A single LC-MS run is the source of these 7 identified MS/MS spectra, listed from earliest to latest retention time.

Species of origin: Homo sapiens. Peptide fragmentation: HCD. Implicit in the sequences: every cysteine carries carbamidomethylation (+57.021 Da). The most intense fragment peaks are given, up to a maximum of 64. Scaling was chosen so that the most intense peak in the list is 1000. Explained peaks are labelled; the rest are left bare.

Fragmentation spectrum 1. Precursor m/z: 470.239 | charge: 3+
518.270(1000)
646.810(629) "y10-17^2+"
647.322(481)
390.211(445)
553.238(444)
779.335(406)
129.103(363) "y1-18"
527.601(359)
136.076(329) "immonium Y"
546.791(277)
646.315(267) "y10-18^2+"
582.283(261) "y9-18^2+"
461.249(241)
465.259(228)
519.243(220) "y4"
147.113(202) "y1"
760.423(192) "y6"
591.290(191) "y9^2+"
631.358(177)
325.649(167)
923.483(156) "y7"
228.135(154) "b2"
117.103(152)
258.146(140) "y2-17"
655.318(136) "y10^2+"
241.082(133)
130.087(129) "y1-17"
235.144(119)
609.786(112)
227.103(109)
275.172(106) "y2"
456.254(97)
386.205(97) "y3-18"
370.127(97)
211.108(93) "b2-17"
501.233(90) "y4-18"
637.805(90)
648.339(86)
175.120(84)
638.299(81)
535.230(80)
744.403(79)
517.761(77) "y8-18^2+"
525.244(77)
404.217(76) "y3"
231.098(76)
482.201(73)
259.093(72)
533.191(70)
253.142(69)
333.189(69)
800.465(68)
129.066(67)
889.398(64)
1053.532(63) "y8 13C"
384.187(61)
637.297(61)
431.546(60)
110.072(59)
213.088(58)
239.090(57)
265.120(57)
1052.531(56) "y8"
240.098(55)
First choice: VQEEYIKDEQK
Confidence in the match: high
Protein's organism: Homo sapiens

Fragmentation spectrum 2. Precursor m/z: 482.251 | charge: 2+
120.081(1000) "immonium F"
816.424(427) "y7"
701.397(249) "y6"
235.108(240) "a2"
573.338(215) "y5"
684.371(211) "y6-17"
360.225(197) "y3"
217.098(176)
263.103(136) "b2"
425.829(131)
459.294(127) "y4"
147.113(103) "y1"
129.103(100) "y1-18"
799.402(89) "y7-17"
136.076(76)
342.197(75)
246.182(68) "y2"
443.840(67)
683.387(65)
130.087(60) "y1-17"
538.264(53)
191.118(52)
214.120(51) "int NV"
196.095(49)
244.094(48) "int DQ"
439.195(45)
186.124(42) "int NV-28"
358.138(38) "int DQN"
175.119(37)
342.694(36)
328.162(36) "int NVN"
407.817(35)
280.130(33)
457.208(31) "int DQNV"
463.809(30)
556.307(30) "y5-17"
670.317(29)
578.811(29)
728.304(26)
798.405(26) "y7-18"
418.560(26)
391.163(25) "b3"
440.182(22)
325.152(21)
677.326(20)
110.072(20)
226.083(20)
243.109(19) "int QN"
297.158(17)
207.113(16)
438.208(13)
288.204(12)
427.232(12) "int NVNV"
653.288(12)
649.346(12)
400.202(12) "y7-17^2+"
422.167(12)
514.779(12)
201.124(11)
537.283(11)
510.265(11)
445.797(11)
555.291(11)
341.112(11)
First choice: FDQNVNVK
Confidence in the match: high
Protein's organism: Homo sapiens

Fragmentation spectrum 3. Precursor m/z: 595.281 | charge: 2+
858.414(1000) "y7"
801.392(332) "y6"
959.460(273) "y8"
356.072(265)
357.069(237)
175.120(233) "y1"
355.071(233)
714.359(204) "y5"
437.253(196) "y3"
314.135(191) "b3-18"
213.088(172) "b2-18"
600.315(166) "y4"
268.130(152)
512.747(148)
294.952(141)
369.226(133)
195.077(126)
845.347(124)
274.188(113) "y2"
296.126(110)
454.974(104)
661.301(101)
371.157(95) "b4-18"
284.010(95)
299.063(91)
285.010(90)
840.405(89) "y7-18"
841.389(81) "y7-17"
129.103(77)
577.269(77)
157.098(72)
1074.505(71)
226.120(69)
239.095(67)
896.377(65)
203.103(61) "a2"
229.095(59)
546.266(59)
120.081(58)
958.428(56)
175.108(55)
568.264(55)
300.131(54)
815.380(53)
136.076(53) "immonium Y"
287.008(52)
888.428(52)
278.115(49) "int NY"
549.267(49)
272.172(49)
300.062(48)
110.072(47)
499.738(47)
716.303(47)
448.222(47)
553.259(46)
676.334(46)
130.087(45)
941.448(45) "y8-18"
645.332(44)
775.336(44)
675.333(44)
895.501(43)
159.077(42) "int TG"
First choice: (ac)-STTGSNYYVR
Confidence in the match: high
Protein's organism: Homo sapiens

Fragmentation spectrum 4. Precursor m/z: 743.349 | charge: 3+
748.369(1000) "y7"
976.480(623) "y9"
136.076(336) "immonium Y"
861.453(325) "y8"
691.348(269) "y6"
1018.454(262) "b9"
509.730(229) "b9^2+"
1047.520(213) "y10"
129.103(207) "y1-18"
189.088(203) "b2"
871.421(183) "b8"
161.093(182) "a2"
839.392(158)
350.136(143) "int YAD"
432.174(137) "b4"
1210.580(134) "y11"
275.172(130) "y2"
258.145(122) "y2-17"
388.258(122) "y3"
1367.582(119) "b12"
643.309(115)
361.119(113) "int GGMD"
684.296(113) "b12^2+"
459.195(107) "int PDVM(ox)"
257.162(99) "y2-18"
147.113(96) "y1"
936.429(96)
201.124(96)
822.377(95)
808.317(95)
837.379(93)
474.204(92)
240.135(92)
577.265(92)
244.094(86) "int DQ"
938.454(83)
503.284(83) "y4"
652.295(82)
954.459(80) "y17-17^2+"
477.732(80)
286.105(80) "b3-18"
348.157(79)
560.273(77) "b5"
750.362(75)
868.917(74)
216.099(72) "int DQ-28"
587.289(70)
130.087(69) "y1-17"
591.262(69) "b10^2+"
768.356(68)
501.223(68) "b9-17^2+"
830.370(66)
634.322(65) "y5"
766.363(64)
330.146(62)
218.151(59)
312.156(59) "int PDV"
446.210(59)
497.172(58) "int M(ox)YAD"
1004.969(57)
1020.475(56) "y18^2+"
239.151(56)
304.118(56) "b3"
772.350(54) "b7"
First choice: TSDQKPDVM(ox)YADIGGMDIQK
Confidence in the match: high
Protein's organism: Homo sapiens

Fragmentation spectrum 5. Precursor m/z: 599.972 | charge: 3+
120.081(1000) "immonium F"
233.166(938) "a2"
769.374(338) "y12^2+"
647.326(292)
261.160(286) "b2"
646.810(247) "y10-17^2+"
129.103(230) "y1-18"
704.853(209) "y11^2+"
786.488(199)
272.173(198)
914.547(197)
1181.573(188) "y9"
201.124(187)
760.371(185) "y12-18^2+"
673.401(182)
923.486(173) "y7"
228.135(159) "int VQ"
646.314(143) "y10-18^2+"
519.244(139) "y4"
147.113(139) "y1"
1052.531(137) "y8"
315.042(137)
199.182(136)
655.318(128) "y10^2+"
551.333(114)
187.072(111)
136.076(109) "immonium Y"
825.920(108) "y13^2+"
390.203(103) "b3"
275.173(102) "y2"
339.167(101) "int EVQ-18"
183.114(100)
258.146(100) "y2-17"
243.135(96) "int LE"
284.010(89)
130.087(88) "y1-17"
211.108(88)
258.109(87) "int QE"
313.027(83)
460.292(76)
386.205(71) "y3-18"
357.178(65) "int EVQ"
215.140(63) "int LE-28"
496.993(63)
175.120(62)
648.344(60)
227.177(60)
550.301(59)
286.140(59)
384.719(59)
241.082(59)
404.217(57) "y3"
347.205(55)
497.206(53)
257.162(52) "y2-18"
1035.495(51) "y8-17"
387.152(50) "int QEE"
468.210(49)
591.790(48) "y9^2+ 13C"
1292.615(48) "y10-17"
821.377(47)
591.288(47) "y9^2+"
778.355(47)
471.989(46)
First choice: FLEVQEEYIKDEQK
Confidence in the match: high
Protein's organism: Homo sapiens

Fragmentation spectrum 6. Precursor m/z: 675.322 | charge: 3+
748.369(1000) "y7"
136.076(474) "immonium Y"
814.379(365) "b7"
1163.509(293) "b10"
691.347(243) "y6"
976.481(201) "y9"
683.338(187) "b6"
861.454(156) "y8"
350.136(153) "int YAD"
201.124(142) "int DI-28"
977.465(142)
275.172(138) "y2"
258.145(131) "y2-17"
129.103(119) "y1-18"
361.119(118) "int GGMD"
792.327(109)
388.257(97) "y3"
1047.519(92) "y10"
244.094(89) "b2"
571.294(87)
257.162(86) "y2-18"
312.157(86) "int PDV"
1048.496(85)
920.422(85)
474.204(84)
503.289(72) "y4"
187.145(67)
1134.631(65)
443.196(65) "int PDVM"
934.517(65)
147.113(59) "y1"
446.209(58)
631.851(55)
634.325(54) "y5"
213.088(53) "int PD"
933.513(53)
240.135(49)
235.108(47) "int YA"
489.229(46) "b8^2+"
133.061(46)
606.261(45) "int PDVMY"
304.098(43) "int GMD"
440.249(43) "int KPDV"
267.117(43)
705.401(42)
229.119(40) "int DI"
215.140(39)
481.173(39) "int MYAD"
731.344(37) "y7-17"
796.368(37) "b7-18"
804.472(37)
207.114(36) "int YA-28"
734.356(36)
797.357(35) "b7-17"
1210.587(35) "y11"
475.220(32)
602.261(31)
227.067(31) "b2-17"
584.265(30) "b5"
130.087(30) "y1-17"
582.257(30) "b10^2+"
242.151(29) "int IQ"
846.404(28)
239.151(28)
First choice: DQKPDVMYADIGGMDIQK
Confidence in the match: high
Protein's organism: Homo sapiens

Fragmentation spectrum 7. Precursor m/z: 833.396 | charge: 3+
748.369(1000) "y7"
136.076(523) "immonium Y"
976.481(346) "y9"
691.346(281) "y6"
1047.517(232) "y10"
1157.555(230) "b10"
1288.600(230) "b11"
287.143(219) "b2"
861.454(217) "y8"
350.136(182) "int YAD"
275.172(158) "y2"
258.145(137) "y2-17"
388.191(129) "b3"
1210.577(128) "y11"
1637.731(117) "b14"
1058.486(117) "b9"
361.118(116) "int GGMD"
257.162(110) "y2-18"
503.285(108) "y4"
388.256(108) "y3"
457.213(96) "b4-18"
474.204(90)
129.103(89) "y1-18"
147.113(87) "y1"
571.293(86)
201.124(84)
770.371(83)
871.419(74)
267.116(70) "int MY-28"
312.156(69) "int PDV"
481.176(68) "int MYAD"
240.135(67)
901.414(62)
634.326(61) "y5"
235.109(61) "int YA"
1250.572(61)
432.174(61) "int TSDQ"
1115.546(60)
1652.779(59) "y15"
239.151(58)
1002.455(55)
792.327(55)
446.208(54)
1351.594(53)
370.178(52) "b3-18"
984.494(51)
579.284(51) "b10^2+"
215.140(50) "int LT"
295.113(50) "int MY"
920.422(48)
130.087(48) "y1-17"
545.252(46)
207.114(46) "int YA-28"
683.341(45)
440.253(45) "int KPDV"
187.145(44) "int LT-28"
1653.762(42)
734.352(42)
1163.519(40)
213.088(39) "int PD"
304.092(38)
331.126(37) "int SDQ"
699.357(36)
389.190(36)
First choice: (ac)-MLTSDQKPDVMYADIGGMDIQK
Confidence in the match: high
Protein's organism: Homo sapiens